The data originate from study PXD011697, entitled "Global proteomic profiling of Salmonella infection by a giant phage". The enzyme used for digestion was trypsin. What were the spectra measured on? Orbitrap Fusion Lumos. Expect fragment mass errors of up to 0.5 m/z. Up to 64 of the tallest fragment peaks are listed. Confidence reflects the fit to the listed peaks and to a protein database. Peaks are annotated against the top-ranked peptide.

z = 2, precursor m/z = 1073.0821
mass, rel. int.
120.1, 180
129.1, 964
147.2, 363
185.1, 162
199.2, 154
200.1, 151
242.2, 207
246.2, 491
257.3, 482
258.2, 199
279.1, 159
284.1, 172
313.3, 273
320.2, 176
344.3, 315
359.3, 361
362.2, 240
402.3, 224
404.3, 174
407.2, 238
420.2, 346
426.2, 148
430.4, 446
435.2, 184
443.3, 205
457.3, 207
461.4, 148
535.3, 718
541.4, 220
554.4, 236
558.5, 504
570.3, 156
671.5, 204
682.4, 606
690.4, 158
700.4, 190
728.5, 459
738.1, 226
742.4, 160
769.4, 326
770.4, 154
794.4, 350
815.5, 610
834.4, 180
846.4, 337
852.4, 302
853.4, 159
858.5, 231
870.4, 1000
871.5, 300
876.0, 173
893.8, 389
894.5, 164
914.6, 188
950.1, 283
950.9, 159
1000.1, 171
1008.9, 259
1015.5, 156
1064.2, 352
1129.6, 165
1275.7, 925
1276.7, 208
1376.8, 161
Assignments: {"imm(F)": 120.1, "y1-H2O": 129.1, "y1": 147.2, "y2": 246.2, "b2": 257.3, "y3": 359.3, "b3-H2O": 402.3, "b3": 420.2, "y4": 430.4, "b4": 535.3, "y5-NH3": 541.4, "y5": 558.5, "y6": 671.5, "b5": 682.4, "y7": 728.5, "b13^2+": 738.1, "b6": 769.4, "b6 M+1": 770.4, "b14^2+": 794.4, "y8": 815.5, "b7-H2O": 852.4, "b15^2+": 858.5, "b7": 870.4, "b7 M+1": 871.5, "y9": 914.6, "b18^2+ or y18-H2O^2+": 1000.1, "y10": 1015.5, "precursor-H2O^2+": 1064.2, "y12": 1275.7, "y12 M+1": 1276.7, "y13": 1376.8}
Ranking:
- KKYDFSTPYTVSGIQALVK (confidence 99%)
Theoretical neutral mass: 2144.1518 Da
Precursor mass error: -1.0 ppm
Matched intensity: 65%
Backbone bonds with an ion: 16 of 18
Precursor neutral mass: 2144.150 Da
Residues whose order the peaks leave open: P8-Y9